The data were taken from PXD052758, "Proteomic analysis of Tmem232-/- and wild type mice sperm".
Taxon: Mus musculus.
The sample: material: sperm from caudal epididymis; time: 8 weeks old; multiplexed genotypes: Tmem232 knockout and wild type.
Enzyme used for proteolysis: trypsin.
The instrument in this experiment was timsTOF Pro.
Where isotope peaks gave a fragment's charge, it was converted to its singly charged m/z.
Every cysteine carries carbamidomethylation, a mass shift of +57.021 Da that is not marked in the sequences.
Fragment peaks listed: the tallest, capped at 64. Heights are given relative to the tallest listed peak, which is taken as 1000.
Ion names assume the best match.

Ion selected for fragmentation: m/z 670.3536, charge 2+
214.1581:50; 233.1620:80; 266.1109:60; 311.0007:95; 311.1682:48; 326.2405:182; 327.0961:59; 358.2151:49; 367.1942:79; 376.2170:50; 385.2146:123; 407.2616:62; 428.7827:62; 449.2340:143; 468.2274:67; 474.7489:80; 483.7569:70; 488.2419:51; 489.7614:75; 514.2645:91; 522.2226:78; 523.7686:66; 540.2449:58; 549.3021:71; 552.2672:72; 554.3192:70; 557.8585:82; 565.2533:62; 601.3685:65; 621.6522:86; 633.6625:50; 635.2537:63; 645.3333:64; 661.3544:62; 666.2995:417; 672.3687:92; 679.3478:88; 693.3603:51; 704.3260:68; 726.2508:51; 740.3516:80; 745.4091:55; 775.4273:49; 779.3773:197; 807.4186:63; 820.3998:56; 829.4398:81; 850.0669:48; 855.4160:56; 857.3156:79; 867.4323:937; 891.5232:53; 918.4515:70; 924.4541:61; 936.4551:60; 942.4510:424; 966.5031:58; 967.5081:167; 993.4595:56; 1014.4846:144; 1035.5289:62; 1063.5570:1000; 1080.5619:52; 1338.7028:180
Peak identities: {"1063.5570": "y9", "867.4323": "y7", "385.2146": "y3", "679.3478": "y5", "474.7489": "y8-H2O(2+)", "483.7569": "y8(2+)", "523.7686": "y9-NH3(2+)", "661.3544": "b6", "966.5031": "y8"}
Peptide call: LYPVTSFFTHK
Estimated probability: 99%
Alternative assignments: none close
PTMs: none
Molecular formula: C66H94N14O16
Calculated monoisotopic mass: 1338.6972 Da
Matched intensity: 34%
Cleavages seen: 5 of 10
Protein: Pyruvate dehydrogenase phosphatase regulatory subunit, mitochondrial (Pdpr, Q7TSQ8)
Neutral mass: 1338.693 Da
Order not shown by the fragments: L1-Y2, T5-S6, T9-K11